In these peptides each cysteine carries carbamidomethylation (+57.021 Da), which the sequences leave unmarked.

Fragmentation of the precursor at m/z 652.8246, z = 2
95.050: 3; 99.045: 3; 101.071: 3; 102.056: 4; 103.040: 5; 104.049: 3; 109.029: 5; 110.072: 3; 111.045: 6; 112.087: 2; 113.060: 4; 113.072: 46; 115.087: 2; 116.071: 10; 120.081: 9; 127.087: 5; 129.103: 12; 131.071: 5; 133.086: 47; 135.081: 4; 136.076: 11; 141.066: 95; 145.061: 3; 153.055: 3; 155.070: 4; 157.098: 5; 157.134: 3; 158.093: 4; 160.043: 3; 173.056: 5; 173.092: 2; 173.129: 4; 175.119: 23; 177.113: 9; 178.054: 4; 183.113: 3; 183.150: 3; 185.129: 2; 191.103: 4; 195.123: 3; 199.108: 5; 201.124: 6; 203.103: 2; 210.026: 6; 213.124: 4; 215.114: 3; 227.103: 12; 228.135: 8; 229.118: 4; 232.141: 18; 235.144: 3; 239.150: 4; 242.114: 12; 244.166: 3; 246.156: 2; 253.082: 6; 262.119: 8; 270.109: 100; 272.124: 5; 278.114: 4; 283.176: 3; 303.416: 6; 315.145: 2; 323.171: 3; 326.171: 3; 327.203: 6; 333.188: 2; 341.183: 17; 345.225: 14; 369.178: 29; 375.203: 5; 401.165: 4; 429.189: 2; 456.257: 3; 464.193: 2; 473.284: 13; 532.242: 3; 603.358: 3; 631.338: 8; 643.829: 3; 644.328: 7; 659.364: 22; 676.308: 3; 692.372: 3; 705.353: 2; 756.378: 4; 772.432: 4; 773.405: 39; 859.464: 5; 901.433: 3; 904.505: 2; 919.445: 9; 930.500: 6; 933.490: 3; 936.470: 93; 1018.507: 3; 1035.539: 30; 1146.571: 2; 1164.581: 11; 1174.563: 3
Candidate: [Carbamyl]-PEVYNWQLGR
P(correct): 0.80
Observed mass: 1303.635 Da
Peak labels: 101.071 is imm(Q) | 102.056 is imm(E) | 112.087 is imm(R-NH3) | 113.072 is a1+ | 136.076 is imm(Y) | 141.066 is b1+ | 158.093 is y1-NH3+ | 175.119 is y1+ | 201.124 is internal EV-CO | 215.114 is y2-NH3+ | 229.118 is internal EV | 232.141 is y2+ | 242.114 is a2+ | 270.109 is b2+ | 278.114 is internal YN | 315.145 is internal WQ | 341.183 is a3+ | 345.225 is y3+ | 369.178 is b3+ | 429.189 is internal NWQ | 456.257 is y4-NH3+ | 464.193 is internal YNW | 473.284 is y4+ | 532.242 is b4+ | 659.364 is y5+ | 756.378 is y6-NH3+ | 773.405 is y6+ | 919.445 is y7-NH3+ | 936.470 is y7+ | 1018.507 is y8-NH3+ | 1035.539 is y8+ | 1146.571 is y9-H2O+ | 1164.581 is y9+

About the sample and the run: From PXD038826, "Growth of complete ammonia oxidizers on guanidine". Organism(s): Candidatus Nitrospira inopinata. Proteins were digested with trypsin. Tandem mass spectra were obtained on Q Exactive HF by means of HCD fragmentation.